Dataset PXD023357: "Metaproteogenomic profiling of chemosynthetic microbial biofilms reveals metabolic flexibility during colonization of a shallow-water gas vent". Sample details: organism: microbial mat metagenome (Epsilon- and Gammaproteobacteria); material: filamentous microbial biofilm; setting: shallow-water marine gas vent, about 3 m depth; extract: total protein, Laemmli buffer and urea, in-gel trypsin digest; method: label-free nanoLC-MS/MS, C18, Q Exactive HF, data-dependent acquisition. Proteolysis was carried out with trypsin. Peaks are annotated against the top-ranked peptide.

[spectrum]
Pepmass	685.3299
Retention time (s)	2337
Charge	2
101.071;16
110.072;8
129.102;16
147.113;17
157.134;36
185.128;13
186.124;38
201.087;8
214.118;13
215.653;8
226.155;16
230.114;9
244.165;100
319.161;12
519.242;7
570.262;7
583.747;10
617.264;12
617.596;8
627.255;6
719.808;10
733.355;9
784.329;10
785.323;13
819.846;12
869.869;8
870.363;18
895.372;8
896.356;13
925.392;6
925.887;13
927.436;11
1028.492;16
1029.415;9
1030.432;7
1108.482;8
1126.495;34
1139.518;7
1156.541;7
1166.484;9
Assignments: y1 +K at 147.113, y2 +P at 244.165, y6 at 733.355, y8 +GH at 927.436, y9 +T at 1028.492, y10 +Q at 1156.541, b2 +NV at 214.118, b10 at 1126.495, y1-H2O at 129.102, y2-H2O at 226.155, y10-NH3 at 1139.518, y10-NH3^2 at 570.262, b10-H2O at 1108.482, a2 at 186.124, internal QT at 230.114, imm. Q at 101.071, imm. H at 110.072
Top candidate: NVQTGHTLC[+57.0215]DPK
Probability: 99%
Modified residues: carbamidomethylation on C9
Formula: C56H92N18O20S
Theoretical neutral mass: 1368.6456 Da
Mass error: -0.3 ppm